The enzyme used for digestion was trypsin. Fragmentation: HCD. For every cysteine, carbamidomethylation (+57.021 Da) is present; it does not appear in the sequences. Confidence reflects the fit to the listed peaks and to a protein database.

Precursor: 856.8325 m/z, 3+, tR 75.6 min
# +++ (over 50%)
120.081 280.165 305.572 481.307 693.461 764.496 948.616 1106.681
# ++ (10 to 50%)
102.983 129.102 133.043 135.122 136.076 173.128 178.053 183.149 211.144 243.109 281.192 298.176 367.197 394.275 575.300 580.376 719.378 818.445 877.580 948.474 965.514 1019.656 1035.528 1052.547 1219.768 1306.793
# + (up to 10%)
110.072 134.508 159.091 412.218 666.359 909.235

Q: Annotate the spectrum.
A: 120.081: immonium F; 135.122: y1-H2O; 183.149: internal PL-CO; 211.144: internal PL; 243.109: b2; 280.165: internal SPL-H2O; 281.192: y3; 298.176: internal SPL; 394.275: y4; 481.307: y5; 575.300: b10(2+); 580.376: y6; 666.359: b12-H2O(2+); 693.461: y7; 719.378: b6; 764.496: y8; 818.445: b7; 877.580: y9; 948.616: y10; 965.514: b8; 1019.656: y11; 1035.528: b9-NH3; 1052.547: b9; 1106.681: y12; 1219.768: y13; 1306.793: y14

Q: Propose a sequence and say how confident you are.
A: NQDK(+6.02)NIVFSPLSISAALALVSLGAK(+6.02) [confident]

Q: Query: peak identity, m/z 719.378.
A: m/z 719.378 is identified as b6, representing the first 6 residues (NQDKNI), charge 1+.

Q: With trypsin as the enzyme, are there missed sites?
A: Missed sites: 0.

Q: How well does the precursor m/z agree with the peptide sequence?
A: Theory gives m/z 856.8315; the error is then +1.2 ppm.